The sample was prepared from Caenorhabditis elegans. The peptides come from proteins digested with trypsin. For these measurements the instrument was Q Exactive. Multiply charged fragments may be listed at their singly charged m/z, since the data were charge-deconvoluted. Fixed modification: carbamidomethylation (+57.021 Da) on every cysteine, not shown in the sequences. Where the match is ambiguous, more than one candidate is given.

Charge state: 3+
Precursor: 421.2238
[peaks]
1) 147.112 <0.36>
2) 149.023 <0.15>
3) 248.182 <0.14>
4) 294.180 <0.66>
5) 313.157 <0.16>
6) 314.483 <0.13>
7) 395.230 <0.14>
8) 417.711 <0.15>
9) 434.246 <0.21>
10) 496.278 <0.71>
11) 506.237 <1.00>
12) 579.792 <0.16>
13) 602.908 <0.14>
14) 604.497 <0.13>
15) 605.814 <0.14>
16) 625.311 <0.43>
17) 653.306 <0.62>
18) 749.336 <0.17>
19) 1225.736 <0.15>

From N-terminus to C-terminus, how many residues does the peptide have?
Number of residues: 10.

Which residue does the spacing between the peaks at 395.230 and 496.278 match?
Observed 101.048, residue mass 101.048, matched to threonine (T).

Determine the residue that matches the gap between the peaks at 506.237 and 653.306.
Subtraction gives 147.069, which matches the residue mass of phenylalanine (F) (147.068).

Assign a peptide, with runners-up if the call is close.
1. SFRDFLTTFK - 0.99

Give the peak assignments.
147.112,y1
294.180,y2
395.230,y3
496.278,y4
506.237,b4
653.306,b5
625.311,a5